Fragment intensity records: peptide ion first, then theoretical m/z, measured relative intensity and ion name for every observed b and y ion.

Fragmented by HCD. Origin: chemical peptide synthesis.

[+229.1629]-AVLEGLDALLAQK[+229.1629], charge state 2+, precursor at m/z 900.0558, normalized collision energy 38
301.207 88 b1
376.276 55 y1
400.276 100 b2
504.334 50 y2
513.360 55 b3
575.371 64 y3
642.402 56 b4
688.456 42 y4
699.424 33 b5
700.422 7 y11^2+
801.540 19 y5
812.508 19 b6
872.577 47 y6
927.535 63 b7
987.604 20 y7
998.572 45 b8
1100.688 5 y8
1111.656 37 b9
1157.709 27 y9
1224.740 21 b10
1286.752 15 y10
1295.777 10 b11
1399.836 16 y11
1423.836 3 b12
1498.904 7 y12

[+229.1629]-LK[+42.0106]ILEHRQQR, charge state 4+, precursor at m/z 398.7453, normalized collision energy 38
175.119 39 y1
242.137 4 y5^3+
257.184 7 b2^2+
294.172 10 y4^2+
303.178 9 y2
343.254 70 b1
362.702 83 y5^2+
427.223 37 y6^2+
431.236 26 y3
483.765 58 y7^2+
513.360 100 b2
540.307 19 y8^2+
626.444 14 b3

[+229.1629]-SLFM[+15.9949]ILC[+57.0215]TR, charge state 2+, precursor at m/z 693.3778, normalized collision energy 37
175.119 85 y1
276.167 25 y2
317.202 92 b1
430.286 99 b2
436.197 18 y3
549.281 24 y4
577.355 100 b3
662.365 49 y5
724.390 69 b4
837.474 43 b5
950.558 18 b6
956.469 7 y7
1110.589 10 b7

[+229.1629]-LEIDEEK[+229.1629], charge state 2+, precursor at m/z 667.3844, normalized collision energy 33
343.254 79 b1
376.276 71 y1
472.297 100 b2
505.318 38 y2
585.381 30 b3
634.361 97 y3
700.408 92 b4
749.388 39 y4
829.450 19 b5
862.472 31 y5
958.493 17 b6
991.515 34 y6

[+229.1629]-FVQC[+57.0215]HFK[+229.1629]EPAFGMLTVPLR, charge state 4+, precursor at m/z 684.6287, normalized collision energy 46
175.119 74 y1
193.132 3 y3^2+
288.203 6 y2
377.239 100 b1
385.256 50 y3
451.231 15 b5^2+
469.265 13 b7^3+
476.307 90 b2
484.324 18 y4
512.280 13 b8^3+
524.765 5 b6^2+
544.630 3 b9^3+
585.372 34 y5
604.366 100 b3
612.353 6 y14^3+
698.456 16 y6
703.394 6 b7^2+
764.396 60 b4
767.916 7 b8^2+
816.442 2 b9^2+
829.496 4 y7
851.961 2 b10^2+
886.518 14 y8
901.455 14 b5
1033.586 5 y9
1048.524 5 b6
1066.571 4 y16^2+
1104.623 3 y10
1201.676 6 y11